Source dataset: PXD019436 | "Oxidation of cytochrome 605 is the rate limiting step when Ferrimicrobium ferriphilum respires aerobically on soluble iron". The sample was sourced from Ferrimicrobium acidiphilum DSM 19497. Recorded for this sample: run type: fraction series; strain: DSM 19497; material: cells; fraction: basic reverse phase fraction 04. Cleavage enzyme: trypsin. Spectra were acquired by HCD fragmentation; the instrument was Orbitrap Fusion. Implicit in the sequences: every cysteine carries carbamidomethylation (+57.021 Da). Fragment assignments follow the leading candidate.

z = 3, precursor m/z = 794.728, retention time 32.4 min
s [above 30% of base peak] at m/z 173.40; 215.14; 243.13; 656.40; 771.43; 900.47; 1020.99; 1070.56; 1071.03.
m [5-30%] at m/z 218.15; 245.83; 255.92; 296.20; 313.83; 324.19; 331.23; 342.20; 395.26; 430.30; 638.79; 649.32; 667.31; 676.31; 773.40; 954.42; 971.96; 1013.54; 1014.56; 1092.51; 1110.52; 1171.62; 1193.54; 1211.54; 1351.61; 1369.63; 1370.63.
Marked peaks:
mz,ion
218.15,y2+ +AK
331.23,y3+ +L
430.30,y4+ +V
656.40,y6+ +PE
771.43,y7+ +D
900.47,y8+ +E
1013.54,y9+ +L
1171.62,y11+ +TG
1020.99,y20++
243.13,b2+ +EL
342.20,b3+ +V
1110.52,b11+
1369.63,b14+ +TTG
324.19,b3-H2O+
1193.54,b12-H2O+
1351.61,b14-H2O+
676.31,b14-H2O++
215.14,a2+
1370.63,b14+ 13C
Proposed peptide: ELVVDGHTSGDTTGLEDPEVLAK 0.99
Mods: none; Elemental formula: C101H164N26O40; Calculated mass: 2381.1598 Da; Explained intensity: 61%; Backbone bonds with an ion: 11 of 22; Protein: acetate--CoA ligase (acsA1, A0A0D8FU52); Location: 627-649; Species: Ferrimicrobium acidiphilum; Precursor neutral mass: 2381.162 Da; Residues the ladder does not order: E1-L2, V4-D11, T13-G14, P18-E19, A22-K23